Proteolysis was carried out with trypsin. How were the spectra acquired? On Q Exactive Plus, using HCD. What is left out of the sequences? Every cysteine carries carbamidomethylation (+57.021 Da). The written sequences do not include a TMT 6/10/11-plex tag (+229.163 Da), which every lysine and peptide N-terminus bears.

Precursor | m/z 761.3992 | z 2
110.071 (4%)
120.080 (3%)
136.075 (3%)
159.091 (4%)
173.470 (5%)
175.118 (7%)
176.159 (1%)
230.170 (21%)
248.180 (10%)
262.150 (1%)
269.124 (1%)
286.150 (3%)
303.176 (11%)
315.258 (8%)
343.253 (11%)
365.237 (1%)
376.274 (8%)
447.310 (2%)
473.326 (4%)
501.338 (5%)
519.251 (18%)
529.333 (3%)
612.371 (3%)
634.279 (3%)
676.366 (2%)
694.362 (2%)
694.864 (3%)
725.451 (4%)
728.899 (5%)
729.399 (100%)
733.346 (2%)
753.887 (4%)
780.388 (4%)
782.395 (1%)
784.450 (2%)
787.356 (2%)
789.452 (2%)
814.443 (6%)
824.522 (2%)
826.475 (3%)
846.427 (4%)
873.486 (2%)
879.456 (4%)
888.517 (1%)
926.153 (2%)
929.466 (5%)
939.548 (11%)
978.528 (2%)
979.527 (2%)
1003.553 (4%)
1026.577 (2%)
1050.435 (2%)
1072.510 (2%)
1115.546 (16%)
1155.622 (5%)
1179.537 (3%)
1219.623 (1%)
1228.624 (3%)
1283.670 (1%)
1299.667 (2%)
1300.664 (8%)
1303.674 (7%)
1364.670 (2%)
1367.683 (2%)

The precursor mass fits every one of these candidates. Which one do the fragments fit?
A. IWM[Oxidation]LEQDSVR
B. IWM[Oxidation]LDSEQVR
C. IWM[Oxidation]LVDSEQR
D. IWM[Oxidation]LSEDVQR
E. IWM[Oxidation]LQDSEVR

Option C. Matched ions (b and y): 8 for A, 8 for B, 14 for C, 10 for D and 8 for E.

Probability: 0.99
Matched peaks: 729.399 p-64^2, 230.170 cleaved tag, 519.251 y4, 1115.546 y9-64, 343.253 b1, 939.548 b6-64, 303.176 y2, 315.258 a1, 175.118 y1, 929.466 y8-64, 501.338 a2, 1155.622 b8-64, 1003.553 b6, 725.451 b4-64, 846.427 y7, 159.091 imm. W, 634.279 y5, 529.333 b2, 286.150 y2-17, 1179.537 y9, 612.371 b3-64, 733.346 y6, 824.522 b5-64, 789.452 b4, 676.366 b3, 1026.577 b7-64, 1219.623 b8, 888.517 b5